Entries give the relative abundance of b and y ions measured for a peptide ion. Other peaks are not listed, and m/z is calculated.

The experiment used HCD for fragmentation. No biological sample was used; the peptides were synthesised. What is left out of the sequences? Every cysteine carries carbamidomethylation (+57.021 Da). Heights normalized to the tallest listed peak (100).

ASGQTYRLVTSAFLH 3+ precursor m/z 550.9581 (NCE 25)
156.077 50 y1
159.076 55 b2
216.098 1 b3
269.161 13 y2
287.653 3 y5++
338.177 15 y6++
344.156 11 b4
382.688 14 b7++
387.711 2 y7++
416.229 11 y3
439.230 30 b8++
445.204 3 b5
487.266 13 y4
488.764 19 b9++
522.303 8 y9++
539.288 23 b10++
574.298 25 y5
603.835 25 y10++
654.359 62 y11++
675.346 73 y6
718.388 14 y12++
746.899 100 y13++
748.399 7 b14++
764.369 4 b7
774.414 5 y7
790.415 38 y14++
877.453 11 b8
887.499 2 y8
976.521 4 b9

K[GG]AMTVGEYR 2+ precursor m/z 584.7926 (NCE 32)
175.119 36 y1
314.182 17 b2
338.182 25 y2
416.205 3 b7++
428.205 3 y7++
445.223 19 b3
524.246 33 y4
623.315 20 y5
645.339 3 b5
724.362 58 y6
855.403 100 y7
926.440 49 y8

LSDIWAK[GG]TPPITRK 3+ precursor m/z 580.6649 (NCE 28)
147.113 8 y1
201.123 31 b2
303.214 2 y2
307.703 5 y5++
316.150 40 b3
356.229 57 y6++
404.262 4 y3
406.753 6 y7++
429.234 9 b4
515.272 4 b8++
517.346 2 y4
527.822 11 y8++
563.341 38 y9++
614.398 41 y5
656.380 91 y10++
686.351 7 b6
711.451 96 y6
712.922 27 y11++
770.436 67 y12++
812.499 29 y7
813.952 100 y13++
928.489 3 b7
1029.536 9 b8
1054.637 9 y8
1125.674 9 y9